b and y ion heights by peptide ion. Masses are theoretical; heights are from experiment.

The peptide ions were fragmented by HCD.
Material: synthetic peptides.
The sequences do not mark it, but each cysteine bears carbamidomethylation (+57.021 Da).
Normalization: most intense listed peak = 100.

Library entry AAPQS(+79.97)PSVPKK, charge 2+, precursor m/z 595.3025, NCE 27
143.081	3	b(2)
147.113	2	y(1)
372.261	16	y(3)
524.265	100	y(9)++
559.784	5	y(10)++
655.414	6	y(6)
818.344	3	b(8)
822.412	2	y(7)
1047.523	6	y(9)

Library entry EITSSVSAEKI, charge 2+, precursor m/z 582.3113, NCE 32
132.102	4	y(1)
243.134	78	b(2)
260.197	28	y(2)
344.182	9	b(3)
389.239	11	y(3)
460.277	11	y(4)
516.764	1	b(10)++
547.309	36	y(5)
646.377	14	y(6)
733.409	22	y(7)
820.441	31	y(8)
921.489	100	y(9)
1032.521	10	b(10)

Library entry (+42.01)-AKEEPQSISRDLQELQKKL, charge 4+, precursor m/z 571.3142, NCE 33
132.102	18	y(1)
242.150	24	b(2)
260.197	59	y(2)
315.221	18	y(5)++
363.177	9	b(6)++
371.193	36	b(3)
388.292	27	y(3)
406.693	7	b(7)++
500.235	100	b(4)
500.314	14	y(8)++
516.350	28	y(4)
519.970	9	y(13)+++
595.007	44	y(15)+++
597.288	25	b(5)
629.434	22	y(5)
642.315	20	b(11)++
679.394	62	y(11)++
698.857	10	b(12)++
717.718	15	b(18)+++
723.734	19	y(18)+++
725.346	9	b(6)
735.936	29	y(12)++
758.477	22	y(6)
762.886	15	b(13)++
779.452	93	y(13)++
812.378	9	b(7)
827.408	22	b(14)++
843.481	18	y(14)++
892.007	27	y(15)++

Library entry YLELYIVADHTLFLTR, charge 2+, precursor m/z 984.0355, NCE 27
276.167	7	y(2)
277.155	33	b(2)
406.197	73	b(3)
519.281	50	b(4)
536.319	7	y(4)
643.367	10	y(11)++
649.403	10	y(5)
682.345	57	b(5)
724.898	33	y(12)++
750.451	20	y(6)
781.440	53	y(13)++
795.429	53	b(6)
845.962	43	y(14)++
887.510	37	y(7)
894.497	23	b(7)
902.504	7	y(15)++
965.534	7	b(8)
1002.537	47	y(8)
1073.574	97	y(9)
1172.642	100	y(10)
1285.726	83	y(11)
1318.668	7	b(11)
1431.752	7	b(12)
1448.790	47	y(12)
1690.916	7	y(14)

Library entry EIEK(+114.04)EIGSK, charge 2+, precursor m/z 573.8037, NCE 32
147.113	48	y(1)
234.145	16	y(2)
243.134	22	b(2)
291.166	85	y(3)
372.182	13	b(5)++
388.219	11	y(6)++
404.250	42	y(4)
452.740	9	y(7)++
509.282	17	y(8)++
533.293	48	y(5)
614.314	8	b(4)
775.431	56	y(6)
904.473	100	y(7)

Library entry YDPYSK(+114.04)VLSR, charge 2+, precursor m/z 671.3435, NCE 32
175.119	3	y(1)
262.151	8	y(2)
279.098	8	b(2)
375.235	7	y(3)
376.150	3	b(3)
402.240	2	y(6)++
474.303	9	y(4)
483.772	5	y(7)++
532.298	100	y(8)++
589.812	3	y(9)++
716.441	10	y(5)
803.473	47	y(6)
966.537	23	y(7)
1063.589	34	y(8)
1178.616	2	y(9)

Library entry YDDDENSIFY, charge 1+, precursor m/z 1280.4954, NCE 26
279.098	7	b(2)
329.150	21	y(2)
394.124	12	b(3)
509.151	38	b(4)
638.194	52	b(5)
752.237	55	b(6)
839.269	100	b(7)
952.353	73	b(8)
1099.422	33	b(9)

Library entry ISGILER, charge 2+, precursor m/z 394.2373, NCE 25
175.119	4	y(1)
201.123	16	b(2)
258.145	4	b(3)
304.162	2	y(2)
337.695	2	y(6)++
371.229	1	b(4)
417.246	16	y(3)
530.330	4	y(4)
587.351	65	y(5)
674.383	100	y(6)

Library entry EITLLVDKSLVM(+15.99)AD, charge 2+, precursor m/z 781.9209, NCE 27
134.045	6	y(1)
205.082	25	y(2)
243.134	35	b(2)
344.182	55	b(3)
352.117	100	y(3)
451.186	23	y(4)
457.266	58	b(4)
500.290	2	b(9)++
553.792	1	y(10)++
556.832	3	b(10)++
564.270	4	y(5)
570.350	36	b(5)
606.366	6	b(11)++
651.302	5	y(6)
660.858	1	y(12)++
669.418	18	b(6)
679.884	10	b(12)++
715.402	4	b(13)++
779.397	12	y(7)
784.445	5	b(7)
894.424	48	y(8)
912.540	3	b(8)
993.492	73	y(9)
999.572	12	b(9)
1106.576	46	y(10)
1112.656	17	b(10)
1211.725	27	b(11)
1219.660	12	y(11)
1320.708	15	y(12)
1358.760	3	b(12)